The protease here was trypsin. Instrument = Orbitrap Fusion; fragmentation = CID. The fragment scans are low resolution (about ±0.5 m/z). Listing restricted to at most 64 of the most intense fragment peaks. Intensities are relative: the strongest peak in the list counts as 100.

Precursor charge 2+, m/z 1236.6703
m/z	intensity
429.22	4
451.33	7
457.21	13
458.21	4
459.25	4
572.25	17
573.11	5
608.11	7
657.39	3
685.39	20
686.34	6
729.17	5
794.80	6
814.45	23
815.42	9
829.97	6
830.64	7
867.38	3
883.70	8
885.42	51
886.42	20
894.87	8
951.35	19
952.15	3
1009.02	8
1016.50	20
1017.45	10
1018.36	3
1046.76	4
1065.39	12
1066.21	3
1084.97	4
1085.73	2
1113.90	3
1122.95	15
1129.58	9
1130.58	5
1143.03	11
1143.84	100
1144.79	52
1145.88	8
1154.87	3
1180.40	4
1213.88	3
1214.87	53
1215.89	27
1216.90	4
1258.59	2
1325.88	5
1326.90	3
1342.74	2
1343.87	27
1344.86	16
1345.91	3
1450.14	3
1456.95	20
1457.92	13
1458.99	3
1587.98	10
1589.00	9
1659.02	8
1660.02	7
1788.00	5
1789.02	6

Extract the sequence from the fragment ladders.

A precursor at m/z 1236.6703 with charge 2+ means a neutral mass of 2471.326 Da.

From the C-terminus, the y series, with water plus one proton (19.018) as its origin:
y1 451.33: +432.31 = K(+304.21)
y2 883.70: +432.37 = K(+304.21)
y3 1046.76: +163.06 = Y
y4 1143.84: +97.08 = P
y5 1214.87: +71.03 = A
y6 1343.87: +129.00 = E
y7 1456.95: +113.08 = L/I
y8 1587.98: +131.03 = M
y9 1659.02: +71.04 = A
y10 1788.00: +128.98 = E
Beyond the last y ion, up to the whole peptide (MH+): 684.33 = an unassigned stretch

b ions: N-terminus first, starting mass one proton (1.007):
b ion 457.21: +456.20 = an unassigned stretch
b ion 572.25: +115.04 = D
b ion 685.39: +113.14 = L/I
b ion 814.45: +129.06 = E
b ion 885.42: +70.97 = A
b ion 1016.50: +131.08 = M
b ion 1129.58: +113.08 = L/I
b ion 1258.59: +129.01 = E

These singly charged ions give only part of the sequence: [456.20 Da]DLEAMLEAPYK(tmtpro)K(tmtpro). Mass does not tell L from I, so L stands for either.

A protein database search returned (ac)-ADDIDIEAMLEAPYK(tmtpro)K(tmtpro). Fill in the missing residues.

456.20 = (ac)-ADDI (calculated 456.186)
Its calculated mass is 2471.311 Da, and the precursor gives 2471.326.

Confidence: secure
Annotated peaks: [(429.22, "a4"), (451.33, "y1"), (457.21, "b4"), (458.21, "b4 13C"), (572.25, "b5"), (573.11, "b5 13C"), (657.39, "a6"), (685.39, "b6"), (686.34, "b6 13C"), (814.45, "b7"), (815.42, "b7 13C"), (829.97, "y9++"), (867.38, "b8-H2O"), (883.70, "y2"), (885.42, "b8"), (886.42, "b8 13C"), (894.87, "y10++"), (951.35, "y11++"), (1009.02, "y12++"), (1016.50, "b9"), (1017.45, "b9 13C"), (1046.76, "y3"), (1065.39, "y13++"), (1122.95, "y14++"), (1129.58, "b10"), (1130.58, "b10 13C"), (1143.84, "y4"), (1144.79, "y4 13C"), (1180.40, "y15++"), (1214.87, "y5"), (1215.89, "y5 13C"), (1258.59, "b11"), (1325.88, "y6-H2O"), (1343.87, "y6"), (1344.86, "y6 13C"), (1456.95, "y7"), (1457.92, "y7 13C"), (1587.98, "y8"), (1589.00, "y8 13C"), (1659.02, "y9"), (1660.02, "y9 13C"), (1788.00, "y10"), (1789.02, "y10 13C")]